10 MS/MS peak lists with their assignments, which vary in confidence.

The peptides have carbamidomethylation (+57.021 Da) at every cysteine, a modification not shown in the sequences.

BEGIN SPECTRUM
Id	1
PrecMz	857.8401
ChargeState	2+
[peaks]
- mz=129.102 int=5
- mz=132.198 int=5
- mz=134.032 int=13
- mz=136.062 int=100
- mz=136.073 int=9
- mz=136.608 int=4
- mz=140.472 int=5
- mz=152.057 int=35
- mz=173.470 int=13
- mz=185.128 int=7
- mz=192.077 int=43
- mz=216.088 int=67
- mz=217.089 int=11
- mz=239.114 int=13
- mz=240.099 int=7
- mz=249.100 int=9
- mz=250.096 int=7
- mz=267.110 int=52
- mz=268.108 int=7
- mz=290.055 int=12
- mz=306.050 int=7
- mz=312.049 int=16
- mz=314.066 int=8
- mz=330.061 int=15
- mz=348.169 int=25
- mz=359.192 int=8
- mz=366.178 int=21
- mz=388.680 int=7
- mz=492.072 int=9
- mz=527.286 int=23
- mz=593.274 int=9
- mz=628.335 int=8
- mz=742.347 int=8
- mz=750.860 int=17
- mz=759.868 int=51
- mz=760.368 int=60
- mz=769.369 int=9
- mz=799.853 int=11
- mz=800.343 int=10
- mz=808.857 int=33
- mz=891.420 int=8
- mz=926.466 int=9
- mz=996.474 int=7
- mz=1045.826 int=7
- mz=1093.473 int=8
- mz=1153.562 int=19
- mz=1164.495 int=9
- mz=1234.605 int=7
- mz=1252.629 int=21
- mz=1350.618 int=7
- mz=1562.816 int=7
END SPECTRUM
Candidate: HEVSAS(ph)TQS(ph)TPASSR(+10)
Confidence in the match: 60%
Lower-ranked matches: HEVSAS(ph)T(ph)QSTPASSR(+10) (confidence 20%); HEVSAS(ph)TQST(ph)PASSR(+10) (confidence 5%); HEVS(ph)ASTQS(ph)TPASSR(+10) (confidence 5%)
Protein: Spectrin beta chain, non-erythrocytic 1 (SPTBN1, Q01082)
Protein's organism: Homo sapiens
Neutral mass: 1713.666 Da
Peak labels (top candidate):
267.110	b2
808.857	p-H3PO4++
348.169	b3-H2O
527.286	y5
366.178	b3
239.114	a2
926.466	y9-H3PO4
1164.495	y11-H3PO4
249.100	b2-H2O
593.274	b6-H3PO4
628.335	y6
1093.473	y10-H3PO4
359.192	y3
268.108	b2 iso1
185.128	y1
1350.618	y13-H3PO4

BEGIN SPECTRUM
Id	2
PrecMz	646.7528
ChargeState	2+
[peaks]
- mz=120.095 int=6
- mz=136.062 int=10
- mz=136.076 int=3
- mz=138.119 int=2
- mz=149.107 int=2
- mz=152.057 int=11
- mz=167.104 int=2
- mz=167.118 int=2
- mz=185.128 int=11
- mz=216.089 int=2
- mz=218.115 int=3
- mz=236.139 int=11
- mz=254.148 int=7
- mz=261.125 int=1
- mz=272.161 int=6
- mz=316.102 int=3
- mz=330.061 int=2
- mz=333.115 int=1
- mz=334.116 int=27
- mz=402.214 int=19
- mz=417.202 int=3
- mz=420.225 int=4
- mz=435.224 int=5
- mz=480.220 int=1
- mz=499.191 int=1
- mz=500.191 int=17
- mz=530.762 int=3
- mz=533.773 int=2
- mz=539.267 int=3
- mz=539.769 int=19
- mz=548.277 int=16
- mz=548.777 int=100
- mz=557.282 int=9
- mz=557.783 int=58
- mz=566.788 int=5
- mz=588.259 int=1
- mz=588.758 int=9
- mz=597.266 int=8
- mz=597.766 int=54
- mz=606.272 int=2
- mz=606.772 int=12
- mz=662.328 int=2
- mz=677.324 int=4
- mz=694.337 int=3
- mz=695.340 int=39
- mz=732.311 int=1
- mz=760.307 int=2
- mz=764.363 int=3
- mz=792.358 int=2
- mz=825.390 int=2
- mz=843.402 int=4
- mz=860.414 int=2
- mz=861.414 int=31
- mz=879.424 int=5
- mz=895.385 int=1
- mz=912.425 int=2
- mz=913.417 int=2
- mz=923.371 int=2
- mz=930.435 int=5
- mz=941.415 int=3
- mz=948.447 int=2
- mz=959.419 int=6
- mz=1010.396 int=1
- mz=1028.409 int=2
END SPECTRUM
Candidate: R(+10)S(ph)PS(ph)PYYSR(+10)
Confidence in the match: 99%
Modifications: a heavy SILAC label on R1, phosphorylation on S2, phosphorylation on S4 and a heavy SILAC label on R9
Elemental formula: C37[13C]12H75N7[15N]8O21P2
Explained intensity: 39%
Cleavages seen: 5 of 8
Neutral mass: 1291.491 Da
Peak labels:
597.766	p-H3PO4++
695.340	y5
861.414	y7-H3PO4
334.116	b2
500.191	b4-H3PO4
236.139	b2-H3PO4
185.128	y1
254.148	y2-H2O
272.161	y2
435.224	y3
677.324	y5-H2O
136.076	immonium Y
316.102	b2-H2O
764.363	y6-H3PO4
167.118	y1-H2O
760.307	b6-H3PO4
923.371	b7-H3PO4
1028.409	y8-H3PO4
1010.396	b8-H3PO4
261.125	internal PY

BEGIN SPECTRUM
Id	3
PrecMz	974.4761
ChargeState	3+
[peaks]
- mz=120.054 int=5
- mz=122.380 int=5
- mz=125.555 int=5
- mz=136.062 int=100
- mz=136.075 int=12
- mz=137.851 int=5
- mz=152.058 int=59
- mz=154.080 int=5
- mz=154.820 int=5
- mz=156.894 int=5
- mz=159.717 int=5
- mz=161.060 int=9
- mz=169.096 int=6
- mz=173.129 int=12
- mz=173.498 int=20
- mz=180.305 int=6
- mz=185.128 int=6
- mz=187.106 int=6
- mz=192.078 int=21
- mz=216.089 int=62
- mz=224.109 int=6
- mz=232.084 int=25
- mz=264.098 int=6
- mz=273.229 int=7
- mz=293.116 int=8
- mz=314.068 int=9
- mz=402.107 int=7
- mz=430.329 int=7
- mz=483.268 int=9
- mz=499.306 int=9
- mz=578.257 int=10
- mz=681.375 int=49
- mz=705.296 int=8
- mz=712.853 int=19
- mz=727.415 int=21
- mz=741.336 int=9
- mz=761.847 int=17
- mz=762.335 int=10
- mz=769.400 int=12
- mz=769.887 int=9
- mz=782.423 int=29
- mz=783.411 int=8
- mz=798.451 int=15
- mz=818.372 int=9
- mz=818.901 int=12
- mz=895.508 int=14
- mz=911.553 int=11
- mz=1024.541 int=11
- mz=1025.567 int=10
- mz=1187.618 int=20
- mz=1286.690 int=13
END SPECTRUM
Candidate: K(+8)K(+8)PEDS(ph)PSDDDVLIVYELTPTAEQK(+8)
Confidence in the match: 70%
Lower-ranked matches: K(+8)K(+8)PEDSPS(ph)DDDVLIVYELTPTAEQK(+8) (confidence 20%)
Protein: E3 SUMO-protein ligase RanBP2 (RANBP2, P49792)
Protein's organism: Homo sapiens
Neutral mass: 2920.406 Da
Peak labels (top candidate):
681.375	y6
782.423	y7
1187.618	y10
712.853	b13-H3PO4++
761.847	b13++
895.508	y8
1286.690	y11
769.400	b14-H3PO4++
136.075	immonium Y
1024.541	y9
483.268	y4
705.296	b12++
273.229	b2

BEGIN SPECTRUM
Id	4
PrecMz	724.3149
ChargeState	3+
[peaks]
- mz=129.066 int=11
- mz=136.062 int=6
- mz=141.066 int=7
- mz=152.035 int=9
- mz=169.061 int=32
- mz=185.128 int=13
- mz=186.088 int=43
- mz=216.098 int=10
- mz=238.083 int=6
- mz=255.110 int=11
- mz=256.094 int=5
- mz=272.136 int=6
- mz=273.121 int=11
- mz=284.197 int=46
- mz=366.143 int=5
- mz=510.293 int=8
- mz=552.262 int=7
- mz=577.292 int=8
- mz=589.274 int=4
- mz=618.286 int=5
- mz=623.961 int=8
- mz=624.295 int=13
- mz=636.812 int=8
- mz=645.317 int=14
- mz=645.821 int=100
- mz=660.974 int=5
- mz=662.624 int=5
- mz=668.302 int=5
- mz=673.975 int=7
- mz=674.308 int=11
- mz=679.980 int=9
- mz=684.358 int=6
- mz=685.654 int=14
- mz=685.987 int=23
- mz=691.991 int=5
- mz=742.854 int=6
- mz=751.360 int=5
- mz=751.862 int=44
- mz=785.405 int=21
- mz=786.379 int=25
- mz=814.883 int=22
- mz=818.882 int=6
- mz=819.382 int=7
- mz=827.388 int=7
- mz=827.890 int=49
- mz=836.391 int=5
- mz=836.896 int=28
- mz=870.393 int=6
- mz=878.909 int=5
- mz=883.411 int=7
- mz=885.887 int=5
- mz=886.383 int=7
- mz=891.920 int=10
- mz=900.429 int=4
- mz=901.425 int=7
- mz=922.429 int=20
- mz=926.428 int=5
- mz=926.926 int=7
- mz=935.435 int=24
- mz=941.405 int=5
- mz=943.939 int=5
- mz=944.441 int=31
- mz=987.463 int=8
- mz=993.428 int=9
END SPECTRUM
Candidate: GQSQTS(ph)PDHR(+10)SDTSSPEVR(+10)
Confidence in the match: 99%
Modifications: phosphorylation on S6, a heavy SILAC label on R10 and a heavy SILAC label on R19
Elemental formula: C69[13C]12H132N21[15N]8O38P
Explained intensity: 58%
Cleavages seen: 13 of 18
Protein: Serine/arginine repetitive matrix protein 2 (SRRM2, Q9UQ35)
Protein's organism: Homo sapiens
Neutral mass: 2169.923 Da
Peak labels:
645.821	y11++
284.197	y2
751.862	y13++
186.088	b2
169.061	b2-NH3
944.441	y17-H3PO4++
836.896	y15-H3PO4++
786.379	y14-H3PO4++
785.405	y7
185.128	y1
273.121	b3
255.110	b3-H2O
216.098	internal QS
993.428	y17++
636.812	y11-H2O++
577.292	y10++
987.463	y9
510.293	y4
886.383	y15++ iso1
883.411	y8-NH3
742.854	y13-H2O++
684.358	y6
668.302	b7-H3PO4
885.887	y15++
662.624	y17+++
256.094	b3-NH3
941.405	y16-NH3++
900.429	y8

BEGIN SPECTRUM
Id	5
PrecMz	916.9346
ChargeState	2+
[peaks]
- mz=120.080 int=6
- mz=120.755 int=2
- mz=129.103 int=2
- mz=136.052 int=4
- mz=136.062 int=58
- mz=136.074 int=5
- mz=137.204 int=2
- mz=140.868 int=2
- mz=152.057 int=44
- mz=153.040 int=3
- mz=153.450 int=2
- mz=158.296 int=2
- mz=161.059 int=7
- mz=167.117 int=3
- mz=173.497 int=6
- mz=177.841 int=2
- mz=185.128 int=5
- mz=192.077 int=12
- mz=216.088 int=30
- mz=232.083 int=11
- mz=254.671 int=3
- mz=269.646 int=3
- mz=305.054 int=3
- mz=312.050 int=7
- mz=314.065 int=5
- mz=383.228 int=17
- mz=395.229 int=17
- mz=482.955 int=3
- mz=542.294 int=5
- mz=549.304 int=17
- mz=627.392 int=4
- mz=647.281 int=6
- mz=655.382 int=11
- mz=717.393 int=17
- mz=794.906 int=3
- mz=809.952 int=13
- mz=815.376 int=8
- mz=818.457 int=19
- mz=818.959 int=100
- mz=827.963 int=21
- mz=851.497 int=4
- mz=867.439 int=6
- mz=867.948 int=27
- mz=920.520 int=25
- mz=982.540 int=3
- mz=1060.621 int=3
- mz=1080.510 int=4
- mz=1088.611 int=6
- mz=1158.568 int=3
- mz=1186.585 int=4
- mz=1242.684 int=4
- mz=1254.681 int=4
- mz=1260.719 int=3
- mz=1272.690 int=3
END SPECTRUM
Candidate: R(+10)IDFIPVS(ph)PAPS(ph)PTR(+10)
Confidence in the match: 95%
Modifications: a heavy SILAC label on R1, phosphorylation on S8, phosphorylation on S12 and a heavy SILAC label on R15
Elemental formula: C63[13C]12H123N13[15N]8O27P2
Explained intensity: 32%
Cleavages seen: 8 of 14
Protein: PPP2R1A-PPP2R2A-interacting phosphatase regulator 1 (PABIR1, Q96E09)
Protein's organism: Homo sapiens
Neutral mass: 1831.855 Da
Peak labels:
867.948	p-H3PO4++
920.520	b8-H3PO4
549.304	y5-H3PO4
717.393	y7-H3PO4
383.228	y3
395.229	b3
655.382	b5
815.376	y7
647.281	y5
1088.611	b10-H3PO4
120.080	immonium F
542.294	b4
185.128	y1
851.497	b7
627.392	a5
1080.510	y10-H3PO4
1186.585	b10
167.117	y1-H2O

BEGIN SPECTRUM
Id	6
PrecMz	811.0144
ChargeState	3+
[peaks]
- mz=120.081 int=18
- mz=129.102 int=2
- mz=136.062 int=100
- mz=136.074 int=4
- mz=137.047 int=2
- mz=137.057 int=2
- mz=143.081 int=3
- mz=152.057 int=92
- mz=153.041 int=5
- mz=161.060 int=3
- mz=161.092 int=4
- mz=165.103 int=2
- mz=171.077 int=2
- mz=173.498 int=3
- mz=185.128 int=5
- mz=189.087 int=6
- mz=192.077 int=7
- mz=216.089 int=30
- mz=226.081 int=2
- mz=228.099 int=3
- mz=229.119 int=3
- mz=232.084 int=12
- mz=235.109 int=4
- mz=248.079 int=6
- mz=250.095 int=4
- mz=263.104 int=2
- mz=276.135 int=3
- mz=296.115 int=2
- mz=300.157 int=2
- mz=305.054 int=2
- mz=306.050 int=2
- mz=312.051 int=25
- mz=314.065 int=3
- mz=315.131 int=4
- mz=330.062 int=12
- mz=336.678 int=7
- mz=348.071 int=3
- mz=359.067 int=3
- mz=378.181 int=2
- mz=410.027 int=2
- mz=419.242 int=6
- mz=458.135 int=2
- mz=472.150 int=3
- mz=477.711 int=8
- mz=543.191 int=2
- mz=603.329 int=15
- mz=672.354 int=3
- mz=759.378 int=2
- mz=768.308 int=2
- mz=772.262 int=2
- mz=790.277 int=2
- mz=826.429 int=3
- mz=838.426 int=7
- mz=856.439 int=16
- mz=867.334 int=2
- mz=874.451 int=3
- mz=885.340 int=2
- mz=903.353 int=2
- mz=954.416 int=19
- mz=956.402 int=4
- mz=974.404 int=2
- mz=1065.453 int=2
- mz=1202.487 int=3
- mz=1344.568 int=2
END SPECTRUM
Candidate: STGS(ph)VDYLALDFQPSS(ph)PSPHR(+10)
Confidence in the match: 45%
Lower-ranked matches: STGSVDY(ph)LALDFQPSS(ph)PSPHR(+10) (confidence 40%); S(ph)TGSVDYLALDFQPSS(ph)PSPHR(+10) (confidence 5%)
Protein: GRB2-associated-binding protein 2 (GAB2, Q9UQC2)
Protein's organism: Homo sapiens
Neutral mass: 2430.021 Da
Peak labels (top candidate):
954.416	y8
120.081	immonium F
856.439	y8-H3PO4
603.329	y5
477.711	y8++
336.678	y6-H3PO4++
419.242	y3
189.087	b2
185.128	y1
161.092	a2
315.131	b4-H3PO4
136.074	immonium Y
228.099	b3-H2O
672.354	y6-H3PO4
1202.487	b11
974.404	b9
1065.453	y9-NH3
300.157	internal ALD
759.378	y7-H3PO4
790.277	b7
772.262	b7-H2O
885.340	b8-H2O
171.077	b2-H2O
1344.568	y11
903.353	b8

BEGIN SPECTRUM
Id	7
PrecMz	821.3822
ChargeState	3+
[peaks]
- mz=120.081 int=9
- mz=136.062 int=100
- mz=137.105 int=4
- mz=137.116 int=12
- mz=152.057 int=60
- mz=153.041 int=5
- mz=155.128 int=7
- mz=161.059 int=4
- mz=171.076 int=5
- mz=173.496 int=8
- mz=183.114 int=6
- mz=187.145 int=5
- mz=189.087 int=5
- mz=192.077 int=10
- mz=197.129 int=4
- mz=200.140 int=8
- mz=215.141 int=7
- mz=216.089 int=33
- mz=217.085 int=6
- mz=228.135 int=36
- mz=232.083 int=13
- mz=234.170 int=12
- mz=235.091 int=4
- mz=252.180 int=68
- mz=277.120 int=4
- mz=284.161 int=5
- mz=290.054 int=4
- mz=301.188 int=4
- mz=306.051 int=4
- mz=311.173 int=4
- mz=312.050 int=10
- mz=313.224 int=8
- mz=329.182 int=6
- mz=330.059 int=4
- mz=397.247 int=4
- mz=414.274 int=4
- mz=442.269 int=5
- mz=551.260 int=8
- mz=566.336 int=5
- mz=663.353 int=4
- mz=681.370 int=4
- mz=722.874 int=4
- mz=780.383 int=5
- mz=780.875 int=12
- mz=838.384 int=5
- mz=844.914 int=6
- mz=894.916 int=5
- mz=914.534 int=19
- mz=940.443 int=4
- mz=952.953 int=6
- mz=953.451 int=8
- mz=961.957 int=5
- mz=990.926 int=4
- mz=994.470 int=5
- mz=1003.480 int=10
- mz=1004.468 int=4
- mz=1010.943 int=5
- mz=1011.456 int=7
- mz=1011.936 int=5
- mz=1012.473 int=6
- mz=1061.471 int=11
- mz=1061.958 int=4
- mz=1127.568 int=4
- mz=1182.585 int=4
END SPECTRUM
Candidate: GGLLTSEEDSGFSTS(ph)PK(+8)DNSLPK(+8)
Confidence in the match: 90%
Lower-ranked matches: GGLLTSEEDSGFST(ph)SPK(+8)DNSLPK(+8) (confidence 5%)
Modifications: phosphorylation on S15, a heavy SILAC label on K17 and a heavy SILAC label on K23
Elemental formula: C88[13C]12H161N22[15N]4O43P
Explained intensity: 38%
Cleavages seen: 11 of 22
Protein: Zinc finger protein 148 (ZNF148, Q9UQR1)
Protein's organism: Homo sapiens
Neutral mass: 2461.125 Da
Peak labels (top candidate):
252.180	y2
228.135	b3
914.534	y8
780.875	y14++
234.170	y2-H2O
137.116	y1-H2O
1061.471	y19++
120.081	immonium F
200.140	a3
1011.456	y18++ iso1
155.128	y1
1012.473	y19-H3PO4++
442.269	b5
566.336	y5
838.384	y15++
1010.943	y18++
961.957	y18-H3PO4++
1061.958	y19++ iso1
414.274	a5
1182.585	y10
663.353	y6-H2O
681.370	y6

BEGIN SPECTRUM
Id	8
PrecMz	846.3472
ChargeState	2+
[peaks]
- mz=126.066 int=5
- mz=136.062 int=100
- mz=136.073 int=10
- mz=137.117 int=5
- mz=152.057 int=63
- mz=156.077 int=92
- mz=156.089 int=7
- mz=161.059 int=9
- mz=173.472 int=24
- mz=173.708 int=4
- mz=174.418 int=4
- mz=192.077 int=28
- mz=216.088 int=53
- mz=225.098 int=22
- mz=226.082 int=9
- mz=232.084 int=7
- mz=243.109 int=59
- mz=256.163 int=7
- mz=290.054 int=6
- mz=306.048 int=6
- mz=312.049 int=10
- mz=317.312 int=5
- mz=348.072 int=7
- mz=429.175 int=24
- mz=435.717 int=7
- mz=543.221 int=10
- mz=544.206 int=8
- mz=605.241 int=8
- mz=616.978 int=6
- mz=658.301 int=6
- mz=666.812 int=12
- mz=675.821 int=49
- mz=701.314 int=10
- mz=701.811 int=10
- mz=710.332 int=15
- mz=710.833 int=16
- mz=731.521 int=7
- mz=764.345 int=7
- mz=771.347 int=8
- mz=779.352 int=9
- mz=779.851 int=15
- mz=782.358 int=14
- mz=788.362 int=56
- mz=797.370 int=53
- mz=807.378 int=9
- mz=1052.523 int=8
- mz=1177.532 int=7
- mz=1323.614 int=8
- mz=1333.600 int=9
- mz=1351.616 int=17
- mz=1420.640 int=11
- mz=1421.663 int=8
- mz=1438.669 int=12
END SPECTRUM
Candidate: unknown
Neutral mass: 1690.680 Da

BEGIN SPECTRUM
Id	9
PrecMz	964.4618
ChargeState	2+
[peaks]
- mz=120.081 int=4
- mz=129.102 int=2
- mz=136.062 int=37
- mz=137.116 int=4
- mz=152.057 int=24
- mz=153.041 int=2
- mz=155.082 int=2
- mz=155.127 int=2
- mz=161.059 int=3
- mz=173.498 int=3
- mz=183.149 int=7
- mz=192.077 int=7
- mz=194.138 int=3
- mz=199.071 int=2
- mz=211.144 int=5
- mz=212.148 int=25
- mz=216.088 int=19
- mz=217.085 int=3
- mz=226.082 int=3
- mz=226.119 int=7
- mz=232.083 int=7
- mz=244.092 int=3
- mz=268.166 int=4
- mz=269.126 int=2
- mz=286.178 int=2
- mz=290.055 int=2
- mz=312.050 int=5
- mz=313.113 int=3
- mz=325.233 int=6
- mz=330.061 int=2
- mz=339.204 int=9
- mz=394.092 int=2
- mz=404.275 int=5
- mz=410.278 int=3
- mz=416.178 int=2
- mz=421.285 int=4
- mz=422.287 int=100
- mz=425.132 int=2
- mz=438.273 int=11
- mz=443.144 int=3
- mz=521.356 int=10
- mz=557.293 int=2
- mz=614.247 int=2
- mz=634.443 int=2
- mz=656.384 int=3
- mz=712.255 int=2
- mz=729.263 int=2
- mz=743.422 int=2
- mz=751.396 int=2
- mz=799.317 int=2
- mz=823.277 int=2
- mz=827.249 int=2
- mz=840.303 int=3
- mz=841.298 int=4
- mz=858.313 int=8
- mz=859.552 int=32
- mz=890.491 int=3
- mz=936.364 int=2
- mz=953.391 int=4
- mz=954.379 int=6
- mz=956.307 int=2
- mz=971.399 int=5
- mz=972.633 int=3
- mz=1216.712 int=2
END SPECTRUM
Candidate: ATNES(ph)EDEIPQLVPIGK(+8)
Confidence in the match: 98%
Modifications: phosphorylation on S5 and a heavy SILAC label on K17
Elemental formula: C73[13C]6H131N18[15N]2O33P
Explained intensity: 60%
Cleavages seen: 11 of 16
Protein: Ribosomal L1 domain-containing protein 1 (RSL1D1, O76021)
Protein's organism: Homo sapiens
Neutral mass: 1926.909 Da
Peak labels:
422.287	y4
859.552	y8
212.148	y2
438.273	internal PQLV
521.356	y5
339.204	internal IPQ
858.313	b8-H3PO4
226.119	internal PQ
183.149	internal IP-CO
325.233	y3
404.275	y4-H2O
211.144	internal IP
971.399	b9-H3PO4
268.166	internal PIG
137.116	y1-H2O
244.092	internal NE
972.633	y9
194.138	y2-H2O
226.082	internal NE-H2O
827.249	b7
269.126	b3-H2O
614.247	b6-H3PO4
155.127	y1
416.178	b4
1216.712	y11
634.443	y6
155.082	b2-H2O
729.263	b7-H3PO4

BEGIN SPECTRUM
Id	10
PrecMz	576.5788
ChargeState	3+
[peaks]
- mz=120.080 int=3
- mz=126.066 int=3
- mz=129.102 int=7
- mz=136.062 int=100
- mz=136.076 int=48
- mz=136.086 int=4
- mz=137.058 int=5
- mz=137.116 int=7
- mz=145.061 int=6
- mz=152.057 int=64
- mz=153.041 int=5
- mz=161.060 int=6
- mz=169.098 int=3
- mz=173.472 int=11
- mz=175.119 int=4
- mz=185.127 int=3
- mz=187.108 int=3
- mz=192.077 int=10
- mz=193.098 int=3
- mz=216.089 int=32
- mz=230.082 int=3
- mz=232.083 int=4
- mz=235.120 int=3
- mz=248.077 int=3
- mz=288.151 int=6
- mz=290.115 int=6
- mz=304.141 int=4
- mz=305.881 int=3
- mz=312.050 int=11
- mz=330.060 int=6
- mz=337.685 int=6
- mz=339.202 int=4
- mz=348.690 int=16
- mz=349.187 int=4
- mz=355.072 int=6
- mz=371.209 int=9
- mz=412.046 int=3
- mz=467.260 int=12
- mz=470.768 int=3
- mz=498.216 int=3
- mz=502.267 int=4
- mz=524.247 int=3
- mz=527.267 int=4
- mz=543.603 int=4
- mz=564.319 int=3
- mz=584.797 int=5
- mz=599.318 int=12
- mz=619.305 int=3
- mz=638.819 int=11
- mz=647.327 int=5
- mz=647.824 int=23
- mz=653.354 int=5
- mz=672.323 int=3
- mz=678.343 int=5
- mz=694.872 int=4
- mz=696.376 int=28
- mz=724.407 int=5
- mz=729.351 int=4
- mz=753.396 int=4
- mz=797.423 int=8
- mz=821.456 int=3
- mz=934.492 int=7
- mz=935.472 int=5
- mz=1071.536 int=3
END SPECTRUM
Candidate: DGYGS(ph)PHHTPPYGPR(+10)
Confidence in the match: 99%
Modifications: phosphorylation on S5 and a heavy SILAC label on R15
Elemental formula: C67[13C]6H101N18[15N]4O25P
Explained intensity: 30%
Cleavages seen: 9 of 14
Protein: M-phase-specific PLK1-interacting protein (MPLKIP, Q8TAP9)
Protein's organism: Homo sapiens
Neutral mass: 1726.715 Da
Peak labels:
136.076	immonium Y
696.376	y6
647.824	y12-H3PO4++
348.690	y6++
599.318	y5
797.423	y7
934.492	y8
145.061	a2
584.797	y10++
527.267	y9-H2O++
339.202	y3
502.267	y4
729.351	y13-H3PO4++
349.187	y6++ iso1
1071.536	y9
185.127	y1
619.305	y11-H3PO4++

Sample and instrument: Taxon: Homo sapiens. Hsp90β immunopurified, SDS-PAGE, trypsin/LysC digestion, SILAC heavy reference mixed 1:1; or miST digestion with TiO2 phosphopeptide enrichment. Orbitrap Fusion, nanoLC C18, PRM or DDA. The measurements were made on Orbitrap Fusion.